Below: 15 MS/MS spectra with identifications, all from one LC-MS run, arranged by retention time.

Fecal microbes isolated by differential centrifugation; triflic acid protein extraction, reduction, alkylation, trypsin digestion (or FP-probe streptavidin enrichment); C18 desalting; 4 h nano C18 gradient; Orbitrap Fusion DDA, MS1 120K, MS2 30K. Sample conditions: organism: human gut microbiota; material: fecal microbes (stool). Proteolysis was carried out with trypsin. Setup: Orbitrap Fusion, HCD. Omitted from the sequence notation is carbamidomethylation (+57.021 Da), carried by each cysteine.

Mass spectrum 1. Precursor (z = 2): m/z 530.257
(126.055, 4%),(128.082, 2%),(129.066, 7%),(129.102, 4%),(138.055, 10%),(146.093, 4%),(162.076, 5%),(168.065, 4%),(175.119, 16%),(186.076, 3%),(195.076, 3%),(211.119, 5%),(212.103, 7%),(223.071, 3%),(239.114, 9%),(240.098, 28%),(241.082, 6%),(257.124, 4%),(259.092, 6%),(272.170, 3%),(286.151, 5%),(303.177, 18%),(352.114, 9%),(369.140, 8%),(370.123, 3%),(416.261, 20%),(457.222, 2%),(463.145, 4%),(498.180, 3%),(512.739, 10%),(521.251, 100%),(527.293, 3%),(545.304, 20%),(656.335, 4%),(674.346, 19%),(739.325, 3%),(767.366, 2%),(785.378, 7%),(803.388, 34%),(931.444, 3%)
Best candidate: QQEEELQR (almost certain)
Modifications: none
Cleavages seen: 7 of 7
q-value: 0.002
Fragment ions: 175.119 [y1], 239.114 [b2-H2O], 240.098 [b2-NH3], 241.082 [internal EE-H2O], 257.124 [b2], 259.092 [internal EE], 286.151 [y2-NH3], 303.177 [y2], 369.140 [b3-NH3], 416.261 [y3], 457.222 [y7-H2O 2+], 498.180 [b4-NH3], 521.251 [precursor-H2O 2+], 527.293 [y4-H2O], 545.304 [y4], 656.335 [y5-H2O], 674.346 [y5], 739.325 [b6-H2O], 785.378 [y6-H2O], 803.388 [y6], 931.444 [y7]

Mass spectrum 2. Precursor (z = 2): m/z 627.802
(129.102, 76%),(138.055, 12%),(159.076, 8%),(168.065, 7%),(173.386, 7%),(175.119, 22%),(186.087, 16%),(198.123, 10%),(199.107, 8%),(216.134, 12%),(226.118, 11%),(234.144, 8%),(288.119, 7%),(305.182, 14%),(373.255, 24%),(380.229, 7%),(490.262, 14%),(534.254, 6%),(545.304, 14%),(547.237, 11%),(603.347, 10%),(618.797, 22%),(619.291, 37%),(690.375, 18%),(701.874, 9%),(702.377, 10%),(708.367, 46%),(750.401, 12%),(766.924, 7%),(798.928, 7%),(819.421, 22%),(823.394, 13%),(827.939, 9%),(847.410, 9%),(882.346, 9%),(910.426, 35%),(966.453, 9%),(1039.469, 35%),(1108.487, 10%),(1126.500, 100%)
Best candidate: KSESDYGDVVR (almost certain)
Modifications: none
Cleavages seen: 8 of 10
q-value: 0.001
Fragment ions: 175.119 [y1], 198.123 [b2-H2O], 199.107 [b2-NH3], 216.134 [b2], 373.255 [y3], 545.304 [y5], 547.237 [b5], 618.797 [precursor-H2O 2+], 619.291 [precursor-NH3 2+], 708.367 [y6], 823.394 [y7], 882.346 [b8], 910.426 [y8], 1039.469 [y9], 1108.487 [y10-H2O], 1126.500 [y10]
Apparently also in the isolation window: DATM[+15.9949]ESLGQASK, 2+, precursor 627.29. Ions: 234.144 [y2], 288.119 [b3], 305.182 [y3], 490.262 [y5], 603.347 [y6], 690.375 [y7], 819.421 [y8], 966.453 [y9]

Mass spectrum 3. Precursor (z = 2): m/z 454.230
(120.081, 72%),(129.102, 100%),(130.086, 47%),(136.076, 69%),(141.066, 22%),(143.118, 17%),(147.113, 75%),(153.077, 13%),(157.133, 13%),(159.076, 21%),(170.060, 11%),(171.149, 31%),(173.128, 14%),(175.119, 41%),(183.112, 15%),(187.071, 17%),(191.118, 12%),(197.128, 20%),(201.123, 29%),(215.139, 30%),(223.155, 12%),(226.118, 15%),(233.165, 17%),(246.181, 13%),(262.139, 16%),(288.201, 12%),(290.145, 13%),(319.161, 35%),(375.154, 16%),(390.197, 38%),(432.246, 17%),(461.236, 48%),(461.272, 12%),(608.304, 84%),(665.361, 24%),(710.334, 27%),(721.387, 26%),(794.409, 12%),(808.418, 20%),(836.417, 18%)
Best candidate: ADIFAAGDK (almost certain)
Modifications: none
Cleavages seen: 8 of 8
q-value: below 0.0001
Fragment ions: 120.081 [immonium F], 129.102 [y1-H2O], 130.086 [y1-NH3], 147.113 [y1], 159.076 [a2], 187.071 [b2], 262.139 [y2], 319.161 [y3], 390.197 [y4], 461.236 [y5], 608.304 [y6], 721.387 [y7], 836.417 [y8]

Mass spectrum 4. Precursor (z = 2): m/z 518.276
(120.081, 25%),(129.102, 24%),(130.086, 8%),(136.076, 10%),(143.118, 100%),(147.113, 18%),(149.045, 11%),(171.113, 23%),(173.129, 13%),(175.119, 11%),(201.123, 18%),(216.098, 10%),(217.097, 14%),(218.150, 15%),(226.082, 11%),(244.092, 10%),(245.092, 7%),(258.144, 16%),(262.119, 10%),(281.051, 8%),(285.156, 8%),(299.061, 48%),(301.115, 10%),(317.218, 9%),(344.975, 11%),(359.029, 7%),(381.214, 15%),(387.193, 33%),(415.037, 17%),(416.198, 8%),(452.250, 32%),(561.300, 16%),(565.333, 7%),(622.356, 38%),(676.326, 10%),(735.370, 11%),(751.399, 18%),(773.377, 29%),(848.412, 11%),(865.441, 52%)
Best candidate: GINEGIAYAK (almost certain)
Modifications: none
Cleavages seen: 8 of 9
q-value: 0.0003
Fragment ions: 129.102 [y1-H2O], 130.086 [y1-NH3], 136.076 [immonium Y], 143.118 [a2], 147.113 [y1], 171.113 [b2], 201.123 [y2-NH3], 216.098 [internal NE-CO], 218.150 [y2], 226.082 [internal NE-H2O], 244.092 [internal NE], 285.156 [b3], 301.115 [internal NEG], 381.214 [y3], 452.250 [y4], 565.333 [y5], 622.356 [y6], 751.399 [y7], 848.412 [y8-NH3], 865.441 [y8]

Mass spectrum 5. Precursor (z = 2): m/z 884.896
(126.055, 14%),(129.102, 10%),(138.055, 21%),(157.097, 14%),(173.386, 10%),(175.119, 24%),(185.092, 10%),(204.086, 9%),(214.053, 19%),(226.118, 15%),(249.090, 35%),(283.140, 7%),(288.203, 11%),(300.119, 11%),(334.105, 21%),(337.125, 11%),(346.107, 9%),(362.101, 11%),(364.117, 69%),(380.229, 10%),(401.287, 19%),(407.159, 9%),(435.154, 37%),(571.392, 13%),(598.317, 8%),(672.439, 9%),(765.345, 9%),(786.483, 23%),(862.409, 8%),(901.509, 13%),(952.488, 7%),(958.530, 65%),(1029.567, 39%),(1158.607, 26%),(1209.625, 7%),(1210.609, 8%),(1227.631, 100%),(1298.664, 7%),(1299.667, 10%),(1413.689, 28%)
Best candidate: TM[+15.9949]DSCEAGDNTGLLLR (almost certain)
Modifications: oxidation on M2
Cleavages seen: 12 of 15
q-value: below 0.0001
Fragment ions: 175.119 [y1], 185.092 [b2-CH4SO], 249.090 [b2], 288.203 [y2], 300.119 [b3-CH4SO], 346.107 [b3-H2O], 364.117 [b3], 401.287 [y3], 571.392 [y5], 672.439 [y6], 786.483 [y7], 901.509 [y8], 958.530 [y9], 1029.567 [y10], 1158.607 [y11]

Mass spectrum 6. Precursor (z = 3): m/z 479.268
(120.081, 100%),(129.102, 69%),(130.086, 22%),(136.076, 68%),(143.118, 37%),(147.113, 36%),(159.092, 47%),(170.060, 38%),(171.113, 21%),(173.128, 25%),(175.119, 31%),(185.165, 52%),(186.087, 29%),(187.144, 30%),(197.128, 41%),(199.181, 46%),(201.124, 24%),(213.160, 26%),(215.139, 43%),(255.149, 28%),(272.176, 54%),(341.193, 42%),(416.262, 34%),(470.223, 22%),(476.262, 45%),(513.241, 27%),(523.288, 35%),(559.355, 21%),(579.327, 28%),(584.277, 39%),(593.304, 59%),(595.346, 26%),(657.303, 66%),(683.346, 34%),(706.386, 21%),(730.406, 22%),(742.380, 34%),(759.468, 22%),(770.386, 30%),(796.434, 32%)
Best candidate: ELANLVIVAGDHGK (highly likely)
Modifications: none
Cleavages seen: 6 of 13
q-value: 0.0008
Fragment ions: 129.102 [y1-H2O], 130.086 [y1-NH3], 147.113 [y1], 215.139 [a2], 341.193 [y3], 513.241 [y5], 523.288 [b5-H2O], 584.277 [y6], 683.346 [y7], 796.434 [y8]

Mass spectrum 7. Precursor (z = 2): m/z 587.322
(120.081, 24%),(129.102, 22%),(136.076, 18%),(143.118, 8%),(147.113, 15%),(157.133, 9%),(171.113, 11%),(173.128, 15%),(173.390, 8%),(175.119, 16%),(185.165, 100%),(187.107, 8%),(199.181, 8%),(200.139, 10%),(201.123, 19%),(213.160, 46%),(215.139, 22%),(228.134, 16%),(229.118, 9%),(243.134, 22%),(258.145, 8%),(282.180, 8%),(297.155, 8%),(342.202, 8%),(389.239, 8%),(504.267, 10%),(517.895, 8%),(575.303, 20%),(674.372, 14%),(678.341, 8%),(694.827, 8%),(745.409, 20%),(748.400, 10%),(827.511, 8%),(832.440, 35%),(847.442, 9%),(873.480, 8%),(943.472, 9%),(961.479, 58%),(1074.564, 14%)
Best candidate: VLESAVADLEK (almost certain)
Modifications: none
Cleavages seen: 9 of 10
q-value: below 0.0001
Fragment ions: 129.102 [y1-H2O], 143.118 [internal AV-CO], 147.113 [y1], 171.113 [internal AV], 185.165 [a2], 201.123 [internal DL-CO], 213.160 [b2], 215.139 [internal LE-CO], 229.118 [internal DL], 243.134 [internal LE], 258.145 [y2-H2O], 342.202 [b3], 389.239 [y3], 504.267 [y4], 575.303 [y5], 674.372 [y6], 745.409 [y7], 832.440 [y8], 943.472 [y9-H2O], 961.479 [y9], 1074.564 [y10]

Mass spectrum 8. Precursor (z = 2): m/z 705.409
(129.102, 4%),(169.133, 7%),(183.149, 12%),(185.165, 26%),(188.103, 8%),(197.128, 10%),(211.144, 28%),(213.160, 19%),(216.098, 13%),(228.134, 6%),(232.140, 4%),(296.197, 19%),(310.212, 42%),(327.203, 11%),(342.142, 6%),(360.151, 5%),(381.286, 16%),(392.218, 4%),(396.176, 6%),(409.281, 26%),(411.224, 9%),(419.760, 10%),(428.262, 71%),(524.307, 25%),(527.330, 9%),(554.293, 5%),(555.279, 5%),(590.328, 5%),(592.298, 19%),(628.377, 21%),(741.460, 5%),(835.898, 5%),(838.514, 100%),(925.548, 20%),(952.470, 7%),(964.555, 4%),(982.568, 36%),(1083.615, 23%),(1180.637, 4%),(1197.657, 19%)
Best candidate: VLNTGSPITVPVGR (almost certain)
Modifications: none
Cleavages seen: 9 of 13
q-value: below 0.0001
Fragment ions: 169.133 [internal VP-CO], 183.149 [internal PI-CO], 185.165 [a2], 188.103 [internal NT-CO], 197.128 [internal VP], 211.144 [internal PI], 213.160 [b2], 216.098 [internal NT], 228.134 [internal LN], 232.140 [y2], 296.197 [internal VPV], 327.203 [b3], 360.151 [internal NTGS], 411.224 [b4-NH3], 419.760 [y8 2+], 428.262 [y4], 527.330 [y5], 554.293 [b6-H2O], 555.279 [b6-NH3], 590.328 [y12-H2O 2+], 628.377 [y6], 741.460 [y7], 838.514 [y8], 925.548 [y9], 964.555 [b10-H2O], 1083.615 [y11], 1180.637 [y12-NH3], 1197.657 [y12]

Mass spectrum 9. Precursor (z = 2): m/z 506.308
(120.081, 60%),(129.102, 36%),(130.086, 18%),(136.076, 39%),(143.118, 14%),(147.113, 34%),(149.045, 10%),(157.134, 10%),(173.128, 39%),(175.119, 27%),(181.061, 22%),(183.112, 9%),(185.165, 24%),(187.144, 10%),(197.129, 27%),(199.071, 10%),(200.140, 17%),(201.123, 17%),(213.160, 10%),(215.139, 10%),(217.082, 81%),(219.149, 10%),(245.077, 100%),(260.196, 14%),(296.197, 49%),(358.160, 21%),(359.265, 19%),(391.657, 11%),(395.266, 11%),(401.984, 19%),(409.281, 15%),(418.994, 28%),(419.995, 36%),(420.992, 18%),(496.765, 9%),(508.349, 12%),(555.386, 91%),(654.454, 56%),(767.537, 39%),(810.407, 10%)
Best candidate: DEIVPVVIK (almost certain)
Modifications: none
Cleavages seen: 6 of 8
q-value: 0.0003
Fragment ions: 129.102 [y1-H2O], 130.086 [y1-NH3], 147.113 [y1], 185.165 [internal IV-CO], 197.129 [internal VP], 213.160 [internal IV], 217.082 [a2], 245.077 [b2], 260.196 [y2], 296.197 [internal VPV], 358.160 [b3], 359.265 [y3], 395.266 [internal VPVV], 409.281 [internal IVPV], 555.386 [y5], 654.454 [y6], 767.537 [y7]

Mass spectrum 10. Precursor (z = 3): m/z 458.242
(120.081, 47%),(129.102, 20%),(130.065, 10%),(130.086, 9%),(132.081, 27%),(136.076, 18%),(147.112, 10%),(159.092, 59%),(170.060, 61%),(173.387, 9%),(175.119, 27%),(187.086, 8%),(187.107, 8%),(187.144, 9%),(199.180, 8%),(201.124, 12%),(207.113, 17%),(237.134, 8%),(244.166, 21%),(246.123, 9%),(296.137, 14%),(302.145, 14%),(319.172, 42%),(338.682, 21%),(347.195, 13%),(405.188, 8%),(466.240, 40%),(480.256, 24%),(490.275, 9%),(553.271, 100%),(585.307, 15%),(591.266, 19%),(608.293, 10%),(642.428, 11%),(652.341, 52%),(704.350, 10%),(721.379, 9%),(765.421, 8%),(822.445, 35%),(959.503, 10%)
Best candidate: WQVHGIVSFGSR (almost certain)
Modifications: none
Cleavages seen: 8 of 11
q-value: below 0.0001
Fragment ions: 120.081 [immonium F], 159.092 [immonium W], 175.119 [y1], 187.107 [internal VS], 237.134 [internal VH], 296.137 [b5-NH3 2+], 302.145 [y3-NH3], 319.172 [y3], 466.240 [y4], 480.256 [y9 2+], 553.271 [y5], 585.307 [y11-NH3 2+], 591.266 [b5-NH3], 608.293 [b5], 652.341 [y6], 704.350 [b6-NH3], 721.379 [b6], 765.421 [y7], 822.445 [y8], 959.503 [y9]

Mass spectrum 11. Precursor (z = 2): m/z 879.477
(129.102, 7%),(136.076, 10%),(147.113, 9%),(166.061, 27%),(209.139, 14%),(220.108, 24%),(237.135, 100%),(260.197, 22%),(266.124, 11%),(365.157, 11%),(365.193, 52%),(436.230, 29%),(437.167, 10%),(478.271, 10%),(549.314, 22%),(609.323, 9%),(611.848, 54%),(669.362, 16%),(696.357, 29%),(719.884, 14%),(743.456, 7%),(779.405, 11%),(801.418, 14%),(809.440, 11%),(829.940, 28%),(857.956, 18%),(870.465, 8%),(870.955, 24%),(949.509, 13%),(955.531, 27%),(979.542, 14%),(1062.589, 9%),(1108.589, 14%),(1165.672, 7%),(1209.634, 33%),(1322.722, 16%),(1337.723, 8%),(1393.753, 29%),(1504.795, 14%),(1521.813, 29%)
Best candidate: VHQALTEVAISSFDIK (almost certain)
Modifications: none
Cleavages seen: 12 of 15
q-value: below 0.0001
Fragment ions: 129.102 [y1-H2O], 147.113 [y1], 209.139 [a2], 237.135 [b2], 260.197 [y2], 266.124 [internal HQ], 365.193 [b3], 436.230 [b4], 437.167 [internal SSFD], 549.314 [b5], 609.323 [y5], 696.357 [y6], 779.405 [b7], 809.440 [y7], 829.940 [y15 2+], 870.465 [precursor-H2O 2+], 870.955 [precursor-NH3 2+], 949.509 [b9], 979.542 [y9], 1062.589 [b10], 1108.589 [y10], 1209.634 [y11], 1322.722 [y12], 1393.753 [y13], 1504.795 [y14-NH3], 1521.813 [y14]

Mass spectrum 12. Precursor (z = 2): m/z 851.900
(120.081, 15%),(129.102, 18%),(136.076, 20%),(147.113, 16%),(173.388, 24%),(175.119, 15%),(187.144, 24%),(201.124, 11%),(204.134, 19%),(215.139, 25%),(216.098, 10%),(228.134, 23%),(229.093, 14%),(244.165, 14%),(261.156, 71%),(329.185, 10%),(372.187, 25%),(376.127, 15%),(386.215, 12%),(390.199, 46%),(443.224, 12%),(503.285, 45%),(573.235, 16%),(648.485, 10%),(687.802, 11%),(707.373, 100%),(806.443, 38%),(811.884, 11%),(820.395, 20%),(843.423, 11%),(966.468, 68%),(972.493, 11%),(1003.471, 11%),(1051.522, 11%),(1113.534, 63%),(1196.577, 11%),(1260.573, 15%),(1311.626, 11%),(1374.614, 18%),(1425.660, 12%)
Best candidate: ITNNM[+15.9949]FCVGFLEGGK (almost certain)
Modifications: oxidation on M5
Cleavages seen: 12 of 14
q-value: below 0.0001
Fragment ions: 120.081 [immonium F], 129.102 [y1-H2O], 147.113 [y1], 187.144 [a2], 204.134 [y2], 215.139 [b2], 216.098 [internal TN], 229.093 [internal NN], 261.156 [y3], 329.185 [b3], 372.187 [y4-H2O], 376.127 [internal NNM[+15.9949]], 390.199 [y4], 443.224 [b4], 503.285 [y5], 573.235 [b5-NH3], 707.373 [y7], 806.443 [y8], 966.468 [y9], 1113.534 [y10], 1196.577 [y11-CH4SO], 1260.573 [y11], 1374.614 [y12]

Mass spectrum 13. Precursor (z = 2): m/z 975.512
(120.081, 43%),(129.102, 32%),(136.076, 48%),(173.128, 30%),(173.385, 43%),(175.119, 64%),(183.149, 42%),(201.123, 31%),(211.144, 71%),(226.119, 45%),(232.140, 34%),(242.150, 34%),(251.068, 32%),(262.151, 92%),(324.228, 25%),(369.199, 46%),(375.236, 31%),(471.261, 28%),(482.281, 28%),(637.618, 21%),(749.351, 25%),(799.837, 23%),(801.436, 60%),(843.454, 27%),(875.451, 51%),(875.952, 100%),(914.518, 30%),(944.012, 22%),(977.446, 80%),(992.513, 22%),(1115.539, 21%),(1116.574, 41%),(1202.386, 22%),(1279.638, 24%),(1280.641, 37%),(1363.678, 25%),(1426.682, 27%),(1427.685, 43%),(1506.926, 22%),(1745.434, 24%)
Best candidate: VTPLLM[+15.9949]YSDLGYVIHGR (almost certain)
Modifications: oxidation on M6
Cleavages seen: 10 of 16
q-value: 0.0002
Fragment ions: 136.076 [immonium Y], 173.128 [a2], 175.119 [y1], 201.123 [b2], 232.140 [y2], 324.228 [internal PLL], 369.199 [y3], 471.261 [internal PLLM[+15.9949]], 482.281 [y4], 801.436 [y7], 843.454 [y15-CH4SO 2+], 875.451 [y15 2+], 875.952 [y15 2+ 13C], 914.518 [y8], 1116.574 [y10], 1279.638 [y11], 1280.641 [y11 13C], 1426.682 [y12], 1427.685 [y12 13C]

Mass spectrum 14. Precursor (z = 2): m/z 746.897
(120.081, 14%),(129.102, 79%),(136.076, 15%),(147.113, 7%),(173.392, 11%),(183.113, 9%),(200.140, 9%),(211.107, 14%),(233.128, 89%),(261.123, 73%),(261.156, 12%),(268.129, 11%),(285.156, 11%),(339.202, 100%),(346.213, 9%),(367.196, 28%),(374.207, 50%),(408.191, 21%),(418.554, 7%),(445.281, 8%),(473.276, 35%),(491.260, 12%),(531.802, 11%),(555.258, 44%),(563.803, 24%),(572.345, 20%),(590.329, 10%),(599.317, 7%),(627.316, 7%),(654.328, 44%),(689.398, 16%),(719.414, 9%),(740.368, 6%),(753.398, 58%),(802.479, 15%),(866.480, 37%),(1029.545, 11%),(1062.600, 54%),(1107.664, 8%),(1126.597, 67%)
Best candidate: [-17.0265]-QVGVPYIVVFM[+15.9949]NK (almost certain)
Modifications: cyclisation to pyroglutamate on the N-terminus and oxidation on M11
Cleavages seen: 11 of 12
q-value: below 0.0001
Fragment ions: 120.081 [immonium F], 129.102 [y1-H2O], 136.076 [immonium Y], 147.113 [y1], 183.113 [a2], 211.107 [b2], 261.156 [y2], 268.129 [b3], 339.202 [a4], 346.213 [internal VVF], 367.196 [b4], 374.207 [internal PYI], 408.191 [y3], 473.276 [internal VPYI], 491.260 [y4-CH4SO], 531.802 [y9-CH4SO 2+], 555.258 [y4], 563.803 [y9 2+], 572.345 [internal PYIVV], 590.329 [y5-CH4SO], 599.317 [a6], 627.316 [b6], 654.328 [y5], 689.398 [y6-CH4SO], 719.414 [internal PYIVVF], 753.398 [y6], 802.479 [y7-CH4SO], 866.480 [y7], 1029.545 [y8], 1062.600 [y9-CH4SO], 1126.597 [y9]

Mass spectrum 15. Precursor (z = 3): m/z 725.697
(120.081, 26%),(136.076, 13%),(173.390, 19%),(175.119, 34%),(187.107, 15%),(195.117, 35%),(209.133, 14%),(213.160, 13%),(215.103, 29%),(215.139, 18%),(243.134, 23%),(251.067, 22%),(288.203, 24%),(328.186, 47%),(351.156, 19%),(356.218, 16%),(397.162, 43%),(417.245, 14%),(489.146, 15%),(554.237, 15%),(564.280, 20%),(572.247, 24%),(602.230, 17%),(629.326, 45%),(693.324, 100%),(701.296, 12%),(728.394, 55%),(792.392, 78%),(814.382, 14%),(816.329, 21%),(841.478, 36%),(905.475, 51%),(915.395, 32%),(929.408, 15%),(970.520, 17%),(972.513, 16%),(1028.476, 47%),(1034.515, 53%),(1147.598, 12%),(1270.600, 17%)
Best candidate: VDLVDDEELLELVEM[+15.9949]EIR (almost certain)
Modifications: oxidation on M15
Cleavages seen: 12 of 17
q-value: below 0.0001
Fragment ions: 175.119 [y1], 187.107 [a2], 213.160 [internal LV], 215.103 [b2], 215.139 [internal EL-CO], 243.134 [internal EL], 288.203 [y2], 328.186 [b3], 356.218 [internal ELL], 417.245 [y3], 489.146 [internal DDEE], 564.280 [y4], 629.326 [y5-CH4SO], 693.324 [y5], 728.394 [y6-CH4SO], 792.392 [y6], 841.478 [y7-CH4SO], 905.475 [y7], 915.395 [b8], 970.520 [y8-CH4SO], 1028.476 [b9], 1034.515 [y8], 1147.598 [y9], 1270.600 [b11]